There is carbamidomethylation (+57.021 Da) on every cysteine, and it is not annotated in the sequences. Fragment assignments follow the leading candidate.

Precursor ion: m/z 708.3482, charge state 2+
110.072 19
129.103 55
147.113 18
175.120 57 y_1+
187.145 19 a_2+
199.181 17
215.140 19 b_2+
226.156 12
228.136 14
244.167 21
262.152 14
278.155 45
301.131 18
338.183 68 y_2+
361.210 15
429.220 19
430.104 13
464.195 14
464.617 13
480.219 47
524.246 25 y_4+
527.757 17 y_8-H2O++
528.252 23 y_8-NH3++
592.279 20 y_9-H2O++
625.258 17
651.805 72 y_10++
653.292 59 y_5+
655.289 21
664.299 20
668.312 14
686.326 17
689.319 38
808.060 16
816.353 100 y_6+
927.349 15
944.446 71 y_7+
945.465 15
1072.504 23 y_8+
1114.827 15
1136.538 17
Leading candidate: ITEQKYEGEYR
Posterior probability: 99%
Other contenders: none in contention
PTMs: none; Theoretical neutral mass: 1414.6729 Da; Precursor error: +6.3 ppm; Explained intensity: 51%; Bond coverage: 9 of 10; Organism: Homo sapiens; Neutral mass: 1414.682 Da

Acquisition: The sample material stems from Homo sapiens. Fragmentation type: HCD.